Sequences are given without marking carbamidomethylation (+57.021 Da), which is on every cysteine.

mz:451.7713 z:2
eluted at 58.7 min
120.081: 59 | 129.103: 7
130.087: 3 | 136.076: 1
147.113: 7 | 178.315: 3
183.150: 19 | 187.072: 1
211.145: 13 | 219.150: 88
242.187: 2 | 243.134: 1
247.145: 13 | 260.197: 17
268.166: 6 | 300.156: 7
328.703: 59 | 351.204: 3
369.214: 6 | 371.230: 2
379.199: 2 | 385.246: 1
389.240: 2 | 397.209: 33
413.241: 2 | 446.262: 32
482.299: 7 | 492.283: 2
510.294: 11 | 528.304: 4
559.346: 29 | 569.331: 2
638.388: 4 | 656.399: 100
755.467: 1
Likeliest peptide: FVPLGELK, firm, 99%
Modified residues: none; Elemental formula: C44H71N9O11; Calculated monoisotopic mass: 901.5273 Da; Error: +0.8 ppm; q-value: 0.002; Organism: Homo sapiens
Explained peaks:
120.081: imm F
129.103: y1-H2O
130.087: y1-NH3
147.113: y1
183.150: internal PL-CO
187.072: internal GE
211.145: internal PL
219.150: a2
242.187: y2-H2O
243.134: internal EL
247.145: b2
260.197: y2
268.166: internal PLG
300.156: internal LGE
328.703: y6^2
371.230: y3-H2O
389.240: y3
397.209: internal PLGE
413.241: internal LGEL
446.262: y4
510.294: internal PLGEL
559.346: y5
638.388: y6-H2O
656.399: y6
755.467: y7

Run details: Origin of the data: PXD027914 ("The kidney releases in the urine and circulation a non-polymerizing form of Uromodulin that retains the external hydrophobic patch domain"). The biological source of the sample is Homo sapiens. Recorded for this sample: method: Orbitrap Fusion Lumos, trypsin digest, EThcD. Protease used: trypsin. The technique used to fragment the peptides was HCD.